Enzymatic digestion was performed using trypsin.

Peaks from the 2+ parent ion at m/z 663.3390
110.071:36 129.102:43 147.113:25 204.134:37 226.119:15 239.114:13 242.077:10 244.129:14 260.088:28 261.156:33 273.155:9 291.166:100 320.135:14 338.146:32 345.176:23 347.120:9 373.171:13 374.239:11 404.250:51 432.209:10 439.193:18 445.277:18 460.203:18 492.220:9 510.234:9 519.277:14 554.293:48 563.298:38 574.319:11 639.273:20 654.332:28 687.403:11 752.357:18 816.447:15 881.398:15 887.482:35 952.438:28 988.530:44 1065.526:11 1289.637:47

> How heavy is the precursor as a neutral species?
1324.663 Da, from (m/z − 1.00728) × 2.

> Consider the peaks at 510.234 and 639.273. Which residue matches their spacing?
The gap is 129.039, which matches glutamate (E), residue mass 129.043.

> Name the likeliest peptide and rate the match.
  AEHTAEIEALNK (0.99)

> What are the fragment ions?
- y10-H2O++, 554.293
- y9, 988.530
- y1-H2O, 129.102
- y10++, 563.298
- imm H, 110.071
- y8, 887.482
- y2, 261.156
- b3, 338.146
- b9, 952.438
- precursor-H2O++, 654.332
- y1, 147.113
- b6, 639.273
- b4, 439.193
- y4, 445.277
- b7, 752.357
- b8, 881.398
- y7, 816.447
- y2-NH3, 244.129
- int HT, 239.114
- b10, 1065.526
- y6, 687.403
- y5, 574.319
- y3, 374.239
- b5, 510.234
- b5-H2O, 492.220

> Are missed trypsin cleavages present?
No site was missed.

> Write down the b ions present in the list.
b3, b4, b5, b6, b7, b8, b9 and b10.

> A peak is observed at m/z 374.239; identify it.
m/z 374.239 is y3: the last 3 residues (LNK), charge 1+.

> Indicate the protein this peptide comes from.
Uncharacterized protein (SMACR_03465, A0A8S8ZXP4), residues 358 to 369.